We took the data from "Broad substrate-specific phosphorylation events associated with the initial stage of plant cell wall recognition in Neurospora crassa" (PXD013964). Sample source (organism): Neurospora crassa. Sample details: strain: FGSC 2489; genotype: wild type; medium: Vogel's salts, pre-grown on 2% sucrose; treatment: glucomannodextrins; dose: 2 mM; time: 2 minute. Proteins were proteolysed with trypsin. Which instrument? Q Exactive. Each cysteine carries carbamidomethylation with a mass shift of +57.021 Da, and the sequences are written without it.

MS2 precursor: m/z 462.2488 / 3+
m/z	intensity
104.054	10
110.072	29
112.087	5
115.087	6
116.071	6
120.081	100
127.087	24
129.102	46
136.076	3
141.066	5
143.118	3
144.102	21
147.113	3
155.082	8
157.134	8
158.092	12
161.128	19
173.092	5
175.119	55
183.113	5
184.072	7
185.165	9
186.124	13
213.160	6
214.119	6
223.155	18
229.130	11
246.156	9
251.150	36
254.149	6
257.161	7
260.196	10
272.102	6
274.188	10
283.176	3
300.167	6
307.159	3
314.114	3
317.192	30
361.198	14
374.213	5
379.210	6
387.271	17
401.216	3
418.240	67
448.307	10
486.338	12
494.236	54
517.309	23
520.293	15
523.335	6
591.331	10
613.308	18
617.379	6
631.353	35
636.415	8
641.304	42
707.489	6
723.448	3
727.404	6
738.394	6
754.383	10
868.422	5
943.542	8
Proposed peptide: HLQDFLNVTAAR (very high, 99%)
Theoretical neutral mass: 1383.7259 Da | Precursor error: -1.0 ppm | Explained intensity: 64% | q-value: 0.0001 | Protein: argininosuccinate lyase (arg-10, Q7S4I8) | Organism: Neurospora crassa | Residues whose order the peaks leave open: H1-L2
Peaks accounted for:
175.119	y(1) +R
246.156	y(2) +A
317.192	y(3) +A
418.240	y(4) +T
517.309	y(5) +V
631.353	y(6) +N
251.150	b(2) +HL
379.210	b(3) +Q
494.236	b(4) +D
641.304	b(5) +F
754.383	b(6) +L
158.092	y(1)-NH3
229.130	y(2)-NH3
300.167	y(3)-NH3
401.216	y(4)-NH3
727.404	y(7)-NH3
361.198	b(3)-H2O
223.155	a(2)
613.308	a(5)
155.082	internal TA-H2O
173.092	internal TA
186.124	internal NV-CO
214.119	internal NV
110.072	H immonium
112.087	R-NH3 immonium
120.081	F immonium